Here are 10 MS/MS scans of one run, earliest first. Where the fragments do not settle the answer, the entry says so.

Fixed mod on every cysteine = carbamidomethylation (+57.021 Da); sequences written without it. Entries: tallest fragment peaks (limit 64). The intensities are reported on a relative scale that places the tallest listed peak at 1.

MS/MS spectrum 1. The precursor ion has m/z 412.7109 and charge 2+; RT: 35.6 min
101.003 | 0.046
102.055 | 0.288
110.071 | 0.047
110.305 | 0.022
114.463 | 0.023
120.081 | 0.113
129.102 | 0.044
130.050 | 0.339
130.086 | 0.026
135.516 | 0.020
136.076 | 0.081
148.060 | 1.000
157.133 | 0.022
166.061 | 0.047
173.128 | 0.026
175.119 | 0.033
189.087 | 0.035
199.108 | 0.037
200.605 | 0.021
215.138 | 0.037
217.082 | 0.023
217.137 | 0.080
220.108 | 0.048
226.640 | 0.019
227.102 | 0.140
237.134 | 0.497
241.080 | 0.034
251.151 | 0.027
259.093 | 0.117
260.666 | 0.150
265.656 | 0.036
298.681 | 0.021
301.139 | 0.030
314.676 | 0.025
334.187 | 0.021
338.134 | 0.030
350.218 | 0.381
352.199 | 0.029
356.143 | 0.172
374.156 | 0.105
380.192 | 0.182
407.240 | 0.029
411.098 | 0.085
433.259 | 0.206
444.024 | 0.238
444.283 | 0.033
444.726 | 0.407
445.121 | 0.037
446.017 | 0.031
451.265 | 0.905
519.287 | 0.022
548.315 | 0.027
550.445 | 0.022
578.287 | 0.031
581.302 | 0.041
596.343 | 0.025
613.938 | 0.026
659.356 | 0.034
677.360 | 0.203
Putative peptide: VHLTPEE, 95%
Molecular formula: C36H57N9O13; Intensity explained: 68%
Explained peaks:
102.055	imm E
110.071	imm H
130.050	y1-H2O
148.060	y1
199.108	int(TP)
215.138	int(LT)
227.102	int(PE)
237.134	b2
251.151	int(HL)
259.093	y2-H2O
265.656	b5-H2O 2+
334.187	int(HLT-H2O)
350.218	b3
352.199	int(HLT)
356.143	y3-H2O
374.156	y3
433.259	b4-H2O
451.265	b4
548.315	b5
659.356	b6-H2O
677.360	b6

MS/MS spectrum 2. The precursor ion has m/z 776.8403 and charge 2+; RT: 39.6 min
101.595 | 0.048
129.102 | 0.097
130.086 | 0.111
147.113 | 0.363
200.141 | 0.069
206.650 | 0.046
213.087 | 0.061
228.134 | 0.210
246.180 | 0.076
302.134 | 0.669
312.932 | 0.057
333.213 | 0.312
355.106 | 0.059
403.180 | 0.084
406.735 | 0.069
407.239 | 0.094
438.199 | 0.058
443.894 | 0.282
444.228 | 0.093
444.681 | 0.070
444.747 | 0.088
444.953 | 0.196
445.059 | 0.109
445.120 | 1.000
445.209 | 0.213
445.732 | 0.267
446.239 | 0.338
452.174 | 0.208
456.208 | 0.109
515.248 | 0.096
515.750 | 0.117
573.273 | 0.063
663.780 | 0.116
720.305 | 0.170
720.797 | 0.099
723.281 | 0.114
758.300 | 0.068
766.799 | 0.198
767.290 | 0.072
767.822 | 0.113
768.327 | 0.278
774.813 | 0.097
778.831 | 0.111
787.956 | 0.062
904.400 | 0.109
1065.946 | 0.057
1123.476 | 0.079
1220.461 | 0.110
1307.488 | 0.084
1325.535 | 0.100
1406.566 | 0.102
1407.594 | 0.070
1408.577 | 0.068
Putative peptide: INSDGSSTSYADSVK with a sodium ion in place of a proton (+21.982 Da); the site is not settled, 40% or something else, 60%
Explained peaks:
129.102	y1-H2O
130.086	y1-NH3
147.113	y1
200.141	a2
228.134	b2
246.180	y2
302.134	int(DSV)
333.213	y3
452.174	b4
720.305	y14 2+
767.290	b8-NH3
767.822	precursor-H2O 2+
768.327	precursor-NH3 2+
1220.461	b12
1307.488	b13
1325.535	y13
1406.566	b14

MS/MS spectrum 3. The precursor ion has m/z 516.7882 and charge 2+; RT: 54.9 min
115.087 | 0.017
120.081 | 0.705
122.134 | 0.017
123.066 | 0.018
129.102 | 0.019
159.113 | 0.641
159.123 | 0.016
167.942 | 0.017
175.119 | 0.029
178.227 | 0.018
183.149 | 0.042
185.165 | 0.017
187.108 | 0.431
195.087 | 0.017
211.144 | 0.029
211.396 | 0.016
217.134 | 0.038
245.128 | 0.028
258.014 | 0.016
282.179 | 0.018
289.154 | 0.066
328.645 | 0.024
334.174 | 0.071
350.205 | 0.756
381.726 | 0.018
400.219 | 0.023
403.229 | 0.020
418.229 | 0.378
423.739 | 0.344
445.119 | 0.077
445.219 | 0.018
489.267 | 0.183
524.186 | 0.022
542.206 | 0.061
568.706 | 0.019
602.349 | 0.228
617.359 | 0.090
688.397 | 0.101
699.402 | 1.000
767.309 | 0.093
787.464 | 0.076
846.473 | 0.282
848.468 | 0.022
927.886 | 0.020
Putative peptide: SVFPLAPSSK, 99%
Molecular formula: C48H77N11O14; Intensity explained: 85%
Explained peaks:
120.081	imm F
129.102	y1-H2O
159.113	a2
183.149	int(PL-CO)
187.108	b2
211.144	int(PL)
217.134	int(FP-CO)
245.128	int(FP)
282.179	int(PLA)
334.174	b3
350.205	y7 2+
400.219	y4-H2O
418.229	y4
423.739	y8 2+
489.267	y5
602.349	y6
699.402	y7
846.473	y8

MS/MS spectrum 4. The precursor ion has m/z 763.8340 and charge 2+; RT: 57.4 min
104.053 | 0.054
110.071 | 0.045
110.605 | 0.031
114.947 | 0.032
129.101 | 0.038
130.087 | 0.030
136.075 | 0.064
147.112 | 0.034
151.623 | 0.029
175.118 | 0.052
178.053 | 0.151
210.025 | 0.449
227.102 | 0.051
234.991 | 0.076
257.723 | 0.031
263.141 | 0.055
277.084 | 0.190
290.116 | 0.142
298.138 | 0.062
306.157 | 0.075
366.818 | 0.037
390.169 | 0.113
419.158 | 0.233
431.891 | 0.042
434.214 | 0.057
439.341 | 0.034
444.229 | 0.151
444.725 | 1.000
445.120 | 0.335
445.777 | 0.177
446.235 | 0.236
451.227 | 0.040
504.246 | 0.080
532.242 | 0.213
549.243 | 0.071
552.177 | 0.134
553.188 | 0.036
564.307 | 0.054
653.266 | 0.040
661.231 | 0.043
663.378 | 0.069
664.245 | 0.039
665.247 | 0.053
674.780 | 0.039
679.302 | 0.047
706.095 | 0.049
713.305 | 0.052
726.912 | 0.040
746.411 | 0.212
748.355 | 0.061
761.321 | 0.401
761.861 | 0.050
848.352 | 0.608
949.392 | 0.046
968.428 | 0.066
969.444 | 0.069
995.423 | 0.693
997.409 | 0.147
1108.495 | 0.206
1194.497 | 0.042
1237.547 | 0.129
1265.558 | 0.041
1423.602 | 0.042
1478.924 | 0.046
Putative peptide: AAM(ox)ELFSPDQDMR, 98%
Molecular formula: C63H99N17O23S2; Intensity explained: 39%
Explained peaks:
104.053	imm M
175.118	y1
290.116	b3
306.157	y2
390.169	int(M(ox)EL)
419.158	b4
504.246	a5
532.242	b5
549.243	y4
679.302	b6
761.321	y6
848.352	y7
995.423	y8
1108.495	y9
1237.547	y10

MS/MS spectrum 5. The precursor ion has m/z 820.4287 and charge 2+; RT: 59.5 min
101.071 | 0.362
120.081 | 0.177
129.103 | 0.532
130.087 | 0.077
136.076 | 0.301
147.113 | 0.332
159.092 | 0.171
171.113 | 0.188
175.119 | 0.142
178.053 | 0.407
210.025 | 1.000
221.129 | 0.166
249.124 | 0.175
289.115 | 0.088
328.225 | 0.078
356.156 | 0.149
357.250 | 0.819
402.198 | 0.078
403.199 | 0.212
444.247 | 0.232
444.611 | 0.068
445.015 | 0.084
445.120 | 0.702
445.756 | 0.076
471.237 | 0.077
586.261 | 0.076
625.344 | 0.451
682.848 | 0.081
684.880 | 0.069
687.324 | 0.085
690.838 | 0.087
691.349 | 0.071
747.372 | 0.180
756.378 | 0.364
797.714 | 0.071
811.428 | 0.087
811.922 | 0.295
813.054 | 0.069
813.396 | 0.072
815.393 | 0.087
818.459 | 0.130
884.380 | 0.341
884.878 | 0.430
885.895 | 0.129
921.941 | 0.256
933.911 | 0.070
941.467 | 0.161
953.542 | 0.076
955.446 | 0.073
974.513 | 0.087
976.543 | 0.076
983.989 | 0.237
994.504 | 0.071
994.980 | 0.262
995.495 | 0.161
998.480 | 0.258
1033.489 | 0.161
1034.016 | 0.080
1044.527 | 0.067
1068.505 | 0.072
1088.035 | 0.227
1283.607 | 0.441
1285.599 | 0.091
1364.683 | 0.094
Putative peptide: KFLEQECNVLPLK with a sodium ion in place of a proton (+21.982 Da) (unlocalised), 90%
Explained peaks:
101.071	imm Q
120.081	imm F
129.103	y1-H2O
130.087	y1-NH3
147.113	y1
357.250	y3
682.848	y11 2+
690.838	b11 2+
747.372	b12 2+
756.378	y12 2+
811.428	precursor-H2O 2+
811.922	precursor-NH3 2+
994.504	y8
1283.607	b10
1364.683	y11

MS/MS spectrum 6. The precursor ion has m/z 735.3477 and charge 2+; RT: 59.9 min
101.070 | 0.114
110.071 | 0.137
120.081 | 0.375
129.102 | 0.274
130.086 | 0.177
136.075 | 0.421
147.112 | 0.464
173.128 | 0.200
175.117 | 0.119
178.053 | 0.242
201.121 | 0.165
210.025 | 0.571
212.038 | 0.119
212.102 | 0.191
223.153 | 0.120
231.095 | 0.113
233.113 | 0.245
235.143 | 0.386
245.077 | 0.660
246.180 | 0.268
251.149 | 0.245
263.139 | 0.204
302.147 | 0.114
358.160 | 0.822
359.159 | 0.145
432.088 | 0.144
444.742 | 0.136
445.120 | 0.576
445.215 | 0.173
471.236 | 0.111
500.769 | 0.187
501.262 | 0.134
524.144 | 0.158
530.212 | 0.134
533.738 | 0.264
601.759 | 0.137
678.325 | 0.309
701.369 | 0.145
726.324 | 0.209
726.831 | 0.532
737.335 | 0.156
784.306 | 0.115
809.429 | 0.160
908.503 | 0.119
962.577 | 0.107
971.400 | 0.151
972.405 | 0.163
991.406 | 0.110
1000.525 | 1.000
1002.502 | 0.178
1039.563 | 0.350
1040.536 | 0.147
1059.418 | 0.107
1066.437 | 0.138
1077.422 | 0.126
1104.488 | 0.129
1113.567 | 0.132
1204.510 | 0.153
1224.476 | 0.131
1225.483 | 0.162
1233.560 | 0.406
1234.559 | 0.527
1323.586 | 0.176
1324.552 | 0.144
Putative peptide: NPEENEAIASFVK plus a sodium ion in place of a proton (+21.982 Da), site not determined, 35% or something else, 65%
Explained peaks:
120.081	imm F
129.102	y1-H2O
130.086	y1-NH3
147.112	y1
212.102	b2
246.180	y2
678.325	y12 2+
726.831	precursor-NH3 2+
972.405	b9-H2O
1323.586	b12

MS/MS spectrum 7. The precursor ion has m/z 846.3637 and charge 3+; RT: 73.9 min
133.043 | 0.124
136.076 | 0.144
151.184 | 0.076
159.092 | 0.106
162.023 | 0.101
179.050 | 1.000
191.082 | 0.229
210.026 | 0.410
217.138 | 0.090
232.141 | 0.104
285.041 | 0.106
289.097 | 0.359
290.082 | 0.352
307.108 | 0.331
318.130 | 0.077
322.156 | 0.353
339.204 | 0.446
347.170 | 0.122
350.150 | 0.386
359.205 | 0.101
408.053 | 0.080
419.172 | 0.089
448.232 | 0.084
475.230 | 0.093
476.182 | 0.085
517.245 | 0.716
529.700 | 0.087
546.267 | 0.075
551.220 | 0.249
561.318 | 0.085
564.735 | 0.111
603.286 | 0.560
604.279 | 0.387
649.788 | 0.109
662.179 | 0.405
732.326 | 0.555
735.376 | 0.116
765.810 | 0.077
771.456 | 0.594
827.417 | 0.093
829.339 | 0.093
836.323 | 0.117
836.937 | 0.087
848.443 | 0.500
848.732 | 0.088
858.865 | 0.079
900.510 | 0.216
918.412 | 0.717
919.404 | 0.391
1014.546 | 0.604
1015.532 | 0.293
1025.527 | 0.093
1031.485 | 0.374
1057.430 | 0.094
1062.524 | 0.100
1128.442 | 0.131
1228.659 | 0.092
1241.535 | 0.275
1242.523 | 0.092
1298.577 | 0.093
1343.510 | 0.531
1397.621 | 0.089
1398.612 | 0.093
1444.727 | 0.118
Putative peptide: GWDAHTTCQALGVCGTMSSPLQC, 90%
Molecular formula: C103H161N31O36S4; Intensity explained: 31%
Explained peaks:
133.043	imm C(cam)
159.092	imm W
179.050	y1
289.097	y2-H2O
290.082	y2-NH3
307.108	y2
339.204	int(PLQ)
517.245	y4
564.735	b10 2+
604.279	y5
649.788	b12 2+
1057.430	b9
1128.442	b10
1241.535	b11
1298.577	b12
1397.621	b13

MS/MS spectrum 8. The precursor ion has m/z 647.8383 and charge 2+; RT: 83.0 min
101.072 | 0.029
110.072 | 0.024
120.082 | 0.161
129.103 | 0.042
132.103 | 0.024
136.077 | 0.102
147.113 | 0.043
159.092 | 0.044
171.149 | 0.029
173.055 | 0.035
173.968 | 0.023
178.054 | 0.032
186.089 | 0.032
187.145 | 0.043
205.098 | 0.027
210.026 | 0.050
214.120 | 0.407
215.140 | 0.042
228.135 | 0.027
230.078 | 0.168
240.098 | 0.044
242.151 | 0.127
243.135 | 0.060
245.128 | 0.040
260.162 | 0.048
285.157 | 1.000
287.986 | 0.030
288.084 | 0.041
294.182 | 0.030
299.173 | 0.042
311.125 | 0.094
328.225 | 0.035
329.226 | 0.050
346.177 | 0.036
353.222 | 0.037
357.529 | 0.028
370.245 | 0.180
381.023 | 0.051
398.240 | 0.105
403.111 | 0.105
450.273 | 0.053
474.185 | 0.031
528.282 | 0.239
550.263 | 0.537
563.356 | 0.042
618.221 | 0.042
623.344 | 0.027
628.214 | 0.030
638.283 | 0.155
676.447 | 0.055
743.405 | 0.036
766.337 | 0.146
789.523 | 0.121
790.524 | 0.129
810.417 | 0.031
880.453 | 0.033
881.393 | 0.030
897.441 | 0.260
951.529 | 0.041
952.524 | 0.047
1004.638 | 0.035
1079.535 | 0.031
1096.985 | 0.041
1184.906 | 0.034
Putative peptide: VNAIPFTYEQL, 99%
Molecular formula: C61H91N13O18; Intensity explained: 47%
Explained peaks:
101.072	imm Q
120.082	imm F
132.103	y1
136.077	imm Y
214.120	b2
242.151	y2-H2O
243.135	y2-NH3
260.162	y2
285.157	b3
299.173	int(NAI)
346.177	int(PFT)
370.245	a4
398.240	b4
638.283	int(PFTYE)
897.441	y7

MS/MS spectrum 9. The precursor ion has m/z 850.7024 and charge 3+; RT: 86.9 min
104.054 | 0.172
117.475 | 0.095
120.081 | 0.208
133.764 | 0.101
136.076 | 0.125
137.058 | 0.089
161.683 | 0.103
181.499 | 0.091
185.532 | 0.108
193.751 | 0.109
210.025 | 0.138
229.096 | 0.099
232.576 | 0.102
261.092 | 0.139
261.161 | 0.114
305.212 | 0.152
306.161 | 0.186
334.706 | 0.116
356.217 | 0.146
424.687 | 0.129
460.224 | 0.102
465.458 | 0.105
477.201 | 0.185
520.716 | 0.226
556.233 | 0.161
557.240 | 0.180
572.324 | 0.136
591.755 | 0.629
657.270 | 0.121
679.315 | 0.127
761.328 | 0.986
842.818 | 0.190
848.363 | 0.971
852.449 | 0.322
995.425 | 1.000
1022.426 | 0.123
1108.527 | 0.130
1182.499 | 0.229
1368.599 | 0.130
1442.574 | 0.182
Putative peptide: LM(ox)DTPSSYEAAMELFSPDQDMR, 90%
Molecular formula: C107H164N26O40S3; Intensity explained: 59%
Explained peaks:
104.054	imm M
120.081	imm F
136.076	imm Y
261.092	int(ME)
261.161	int(LF)
306.161	y2
424.687	y7 2+
477.201	b4
556.233	b5-H2O
761.328	y6
848.363	y7
995.425	y8
1022.426	b9-H2O
1108.527	y9
1182.499	b11
1368.599	y11
1442.574	b13

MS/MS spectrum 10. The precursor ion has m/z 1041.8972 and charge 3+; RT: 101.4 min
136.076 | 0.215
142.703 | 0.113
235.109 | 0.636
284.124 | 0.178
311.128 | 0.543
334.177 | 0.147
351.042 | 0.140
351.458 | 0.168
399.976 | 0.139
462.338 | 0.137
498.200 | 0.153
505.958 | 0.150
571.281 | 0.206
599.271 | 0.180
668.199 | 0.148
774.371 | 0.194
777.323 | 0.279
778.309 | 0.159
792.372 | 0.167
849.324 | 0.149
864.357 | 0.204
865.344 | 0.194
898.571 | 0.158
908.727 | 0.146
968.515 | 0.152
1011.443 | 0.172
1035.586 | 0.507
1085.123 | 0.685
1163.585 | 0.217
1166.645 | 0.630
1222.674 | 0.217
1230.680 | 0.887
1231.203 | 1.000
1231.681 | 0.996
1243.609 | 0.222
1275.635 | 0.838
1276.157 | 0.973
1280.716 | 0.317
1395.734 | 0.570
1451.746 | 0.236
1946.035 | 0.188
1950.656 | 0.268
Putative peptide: YAVDDVQYVDEIASVLTSQKPSVLLTLR isolated at M+1, 85% or YAVDDVQ(deam)YVDEIASVLTSQKPSVLLTLR, 5%
Either deamidation, or the instrument picked a heavier isotope.
Molecular formula: C140H228N34O46; Intensity explained: 28%
Explained peaks (best match):
136.076	imm Y
235.109	b2
334.177	b3
898.571	y8
1035.586	y19 2+
1085.123	y20 2+
1166.645	y21 2+
1230.680	y22 2+

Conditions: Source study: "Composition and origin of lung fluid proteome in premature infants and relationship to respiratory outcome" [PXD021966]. The origin of the sample is Homo sapiens. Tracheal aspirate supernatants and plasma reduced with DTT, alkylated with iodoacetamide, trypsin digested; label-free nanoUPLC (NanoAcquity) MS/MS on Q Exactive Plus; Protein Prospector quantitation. Sample details: material: tracheal aspirate; clinical group: intubated premature infant with lung injury. Digestion was done with trypsin. Spectra were acquired by HCD fragmentation.